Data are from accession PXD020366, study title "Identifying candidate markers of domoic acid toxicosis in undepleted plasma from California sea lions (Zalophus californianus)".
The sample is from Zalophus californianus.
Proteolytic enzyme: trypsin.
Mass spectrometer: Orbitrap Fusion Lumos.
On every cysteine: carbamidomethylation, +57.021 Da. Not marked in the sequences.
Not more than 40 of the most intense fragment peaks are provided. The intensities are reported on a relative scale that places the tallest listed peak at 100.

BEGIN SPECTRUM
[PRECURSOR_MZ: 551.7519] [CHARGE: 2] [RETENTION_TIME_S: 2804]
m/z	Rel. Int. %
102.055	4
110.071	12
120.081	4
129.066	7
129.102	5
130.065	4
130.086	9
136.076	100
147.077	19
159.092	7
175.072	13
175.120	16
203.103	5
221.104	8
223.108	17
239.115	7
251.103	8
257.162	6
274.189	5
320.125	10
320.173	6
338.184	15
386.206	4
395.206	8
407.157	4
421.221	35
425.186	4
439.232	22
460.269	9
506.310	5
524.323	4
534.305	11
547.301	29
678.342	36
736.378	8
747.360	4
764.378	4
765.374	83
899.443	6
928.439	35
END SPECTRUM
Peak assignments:
Imm-Y: 136.076
a(2): 147.077
Imm-W: 159.092
b(2): 175.072
y(1): 175.120
internal-SY-28: 223.108
internal-SY: 251.103
y(2)-17: 257.162
y(2): 274.189
b(3)-18: 320.125
y(3): 460.269
y(4): 547.301
y(6)-18: 747.360
y(6): 765.374
y(7): 928.439
Likeliest peptide: SSYAM[Oxidation]SWVR
Estimated confidence: confident, 99%
Alternatives: none close
PTMs: oxidation on M5
Chemical formula: C48H71N13O15S
Theoretical neutral mass: 1101.4913 Da
Matched intensity: 61%
Cleavages seen: 6 of 8
Cleavage: one end was not made by the enzyme
Order taken from the database: A4-M5